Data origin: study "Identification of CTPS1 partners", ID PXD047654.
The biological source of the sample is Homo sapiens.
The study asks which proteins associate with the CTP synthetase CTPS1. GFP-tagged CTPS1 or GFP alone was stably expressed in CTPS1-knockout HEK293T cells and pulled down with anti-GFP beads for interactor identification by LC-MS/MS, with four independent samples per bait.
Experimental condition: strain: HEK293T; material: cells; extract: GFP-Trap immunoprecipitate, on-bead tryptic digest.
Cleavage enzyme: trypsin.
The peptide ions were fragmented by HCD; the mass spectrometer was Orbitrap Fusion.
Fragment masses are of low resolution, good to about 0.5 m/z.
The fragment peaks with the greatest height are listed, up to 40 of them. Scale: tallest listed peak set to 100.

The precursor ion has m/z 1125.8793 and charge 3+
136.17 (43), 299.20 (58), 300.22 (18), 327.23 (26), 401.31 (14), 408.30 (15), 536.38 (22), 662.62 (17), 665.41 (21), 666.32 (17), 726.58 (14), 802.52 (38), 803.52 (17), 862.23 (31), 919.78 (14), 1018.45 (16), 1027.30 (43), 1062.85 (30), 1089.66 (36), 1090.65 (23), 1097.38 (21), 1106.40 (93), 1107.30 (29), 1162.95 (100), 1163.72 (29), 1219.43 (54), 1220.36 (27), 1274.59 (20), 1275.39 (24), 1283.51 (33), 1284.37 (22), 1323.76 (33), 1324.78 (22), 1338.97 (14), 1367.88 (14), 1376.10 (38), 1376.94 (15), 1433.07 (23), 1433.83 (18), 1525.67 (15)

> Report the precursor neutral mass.
Neutral mass = 3 × (m/z − 1.00728) = 3374.616 Da.

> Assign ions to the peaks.
408.30 y3
536.38 y4
665.41 y5
802.52 y6
1089.66 y9
726.58 y12^2
862.23 y15^2
919.78 y16^2
1062.85 y19^2
1106.40 y20^2
1162.95 y21^2
1219.43 y22^2
1283.51 y23^2
1376.10 y25^2
1433.07 y26^2
1525.67 y28^2
327.23 b2
299.20 a2
662.62 y11^2 or b12^2
1027.30 y18^2 or b19^2
1323.76 y11 or b12
136.17 imm(Y)
803.52 y6 M+1
1090.65 y9 M+1

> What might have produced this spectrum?
- YYGQNGQQILSASQDGTLQSFSTVHEKFNK 99%